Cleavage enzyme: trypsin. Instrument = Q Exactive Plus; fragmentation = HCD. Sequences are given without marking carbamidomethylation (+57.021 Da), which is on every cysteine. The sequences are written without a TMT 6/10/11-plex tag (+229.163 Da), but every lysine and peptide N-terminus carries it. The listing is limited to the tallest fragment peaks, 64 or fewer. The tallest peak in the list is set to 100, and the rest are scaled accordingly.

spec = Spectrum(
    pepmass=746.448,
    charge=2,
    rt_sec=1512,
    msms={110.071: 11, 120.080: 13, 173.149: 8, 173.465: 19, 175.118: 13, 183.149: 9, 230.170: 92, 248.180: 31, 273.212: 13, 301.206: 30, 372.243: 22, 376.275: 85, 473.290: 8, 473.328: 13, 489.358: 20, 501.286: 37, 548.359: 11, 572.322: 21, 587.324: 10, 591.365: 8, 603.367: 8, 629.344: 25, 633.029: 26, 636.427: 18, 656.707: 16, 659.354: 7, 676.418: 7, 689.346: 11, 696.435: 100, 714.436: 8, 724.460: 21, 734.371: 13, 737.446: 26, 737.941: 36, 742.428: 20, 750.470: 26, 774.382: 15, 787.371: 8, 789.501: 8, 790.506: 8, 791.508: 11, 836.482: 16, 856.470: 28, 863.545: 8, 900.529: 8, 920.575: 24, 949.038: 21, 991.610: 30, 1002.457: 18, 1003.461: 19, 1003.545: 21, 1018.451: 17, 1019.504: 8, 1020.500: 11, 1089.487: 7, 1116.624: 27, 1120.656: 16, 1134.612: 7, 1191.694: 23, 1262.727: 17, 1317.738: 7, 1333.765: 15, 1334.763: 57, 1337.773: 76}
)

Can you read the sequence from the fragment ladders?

Since the precursor at m/z 746.448 has charge 2+, its neutral mass is 1490.881 Da.

y ladder (C-terminus first), start = water + proton (19.018):
y1 376.275: +357.257 = K(+229.16)
y2 489.358: +113.083 = L/I
y3 636.427: +147.069 = F
y4 750.470: +114.043 = N
y5 863.545: +113.075 = L/I
y6 920.575: +57.030 = G
y7 991.610: +71.035 = A
y8 1120.656: +129.046 = E
y9 1191.694: +71.038 = A
MH+ exceeds the last y ion by 300.19, corresponding to A with the terminal +229.16

Stepping through the b ions from the N-terminus, beginning from a proton (1.007):
b1 301.206: +300.199 = A with the terminal +229.16
b2 372.243: +71.037 = A
b3 501.286: +129.043 = E
b4 572.322: +71.036 = A
b5 629.344: +57.022 = G
b6 742.428: +113.084 = L/I
b7 856.470: +114.042 = N
b8 1003.545: +147.075 = F
b9 1116.624: +113.079 = L/I
Beyond the last b ion, up to the whole peptide (MH+, less water): 357.25 = K(+229.16)

AAEAGLNFIK, calculated mass 1490.886 Da, is the peptide that was matched. Note that the steps do not separate L from I.

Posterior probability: 0.99
Annotation: 230.17: cleaved tag; 376.28: y1; 501.29: b3; 737.94: p-17^2; 991.61: y7; 301.21: b1; 856.47: b7; 1116.62: b9; 737.45: p-18^2; 750.47: y4; 629.34: b5; 920.58: y6; 1191.69: y9; 372.24: b2; 572.32: b4; 1003.55: b8; 742.43: b6; 489.36: y2; 636.43: y3; 1120.66: y8; 273.21: a1; 120.08: imm. F; 473.29: a3; 863.55: y5; 714.44: a6